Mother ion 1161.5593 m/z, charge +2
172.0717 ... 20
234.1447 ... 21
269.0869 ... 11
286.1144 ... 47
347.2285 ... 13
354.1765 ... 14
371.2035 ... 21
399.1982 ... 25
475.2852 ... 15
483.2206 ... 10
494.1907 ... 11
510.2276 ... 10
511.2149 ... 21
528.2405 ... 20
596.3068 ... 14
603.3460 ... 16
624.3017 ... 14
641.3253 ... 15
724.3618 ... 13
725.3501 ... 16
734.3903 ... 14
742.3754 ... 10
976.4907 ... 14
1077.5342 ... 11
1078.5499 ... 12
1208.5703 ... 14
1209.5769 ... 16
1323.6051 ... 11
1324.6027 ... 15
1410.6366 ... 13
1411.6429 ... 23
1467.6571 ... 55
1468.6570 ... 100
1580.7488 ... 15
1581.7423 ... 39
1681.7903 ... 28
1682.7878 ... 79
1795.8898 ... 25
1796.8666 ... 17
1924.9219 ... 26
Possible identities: {"GNNIEITLGSDMTNQMQQLSK": "confident, 99%"}
Modifications: none | Matched intensity: 58% | Bond coverage: 17 of 20 | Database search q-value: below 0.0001 | Observed mass: 2321.104 Da | Order not fixed by the main ion series: G1-N2, N14-Q15, S20-K21
Fragment assignments:
ion	m/z
y2 +SK	234.14
y3 +L	347.23
y4 +Q	475.29
y5 +Q	603.35
y6 +M	734.39
y8 +NQ	976.49
y9 +T	1077.53
y10 +M	1208.57
y11 +D	1323.61
y12 +S	1410.64
y13 +G	1467.66
y14 +L	1580.75
y15 +T	1681.79
b2 +GN	172.07
b3 +N	286.11
b4 +I	399.20
b5 +E	528.24
b6 +I	641.33
b7 +T	742.38
b3-17	269.09
b5-18	510.23
b5-17	511.21
b6-17	624.30
b7-18	724.36
b7-17	725.35
a4	371.20
y10 iso1	1209.58
y11 iso1	1324.60

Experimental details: Sampled organism(s): Rattus norvegicus. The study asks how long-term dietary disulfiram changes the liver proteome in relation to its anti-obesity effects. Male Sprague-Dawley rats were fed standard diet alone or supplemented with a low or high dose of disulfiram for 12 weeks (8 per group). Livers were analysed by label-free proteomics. Recorded for this sample: strain: Sprague-Dawley; material: liver; treatment: disulfiram; dose: 100 mg/kg body weight; medium: standard diet; time: 12 weeks. Digestion of the proteins employed trypsin. The measurements used Q Exactive as the mass spectrometer and HCD for fragmentation.